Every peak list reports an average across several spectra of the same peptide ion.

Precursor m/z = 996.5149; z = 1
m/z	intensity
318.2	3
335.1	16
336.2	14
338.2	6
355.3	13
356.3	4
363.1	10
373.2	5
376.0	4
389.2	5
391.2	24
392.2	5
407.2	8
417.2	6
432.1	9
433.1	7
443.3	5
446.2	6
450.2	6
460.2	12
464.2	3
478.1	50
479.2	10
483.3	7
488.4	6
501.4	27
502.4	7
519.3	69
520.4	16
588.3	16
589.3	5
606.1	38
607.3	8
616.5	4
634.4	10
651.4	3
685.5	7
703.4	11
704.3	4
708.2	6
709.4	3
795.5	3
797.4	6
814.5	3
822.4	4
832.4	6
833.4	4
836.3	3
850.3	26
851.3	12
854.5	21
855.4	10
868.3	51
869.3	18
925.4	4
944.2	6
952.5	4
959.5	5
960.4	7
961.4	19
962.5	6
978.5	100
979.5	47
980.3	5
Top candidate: AAGYDKPFK
Match confidence: 99%
Formula: C47H69N11O13 | Monoisotopic mass: 995.5076 Da | Cleavages seen: 6 of 8 | Taxon: Escherichia coli | Order taken from the database: G3-Y4
Identified fragments: y3 at 391.2, y4 at 519.3, y5 at 634.4, y7 at 854.5, b4 at 363.1, b5 at 478.1, b6 at 606.1, b7 at 703.4, b8 at 850.3, b5-H2O at 460.2, b6-H2O at 588.3, a4 at 335.1, precursor-H2O at 978.5, y3 iso1 at 392.2, b5 iso1 at 479.2, y4 iso1 at 520.4, b6-H2O iso1 at 589.3, b7 iso1 at 704.3, b8 iso1 at 851.3, y7 iso1 at 855.4

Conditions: Species: Escherichia coli. Ions fragmented via CID. The fragment scans are low resolution (about ±0.5 m/z).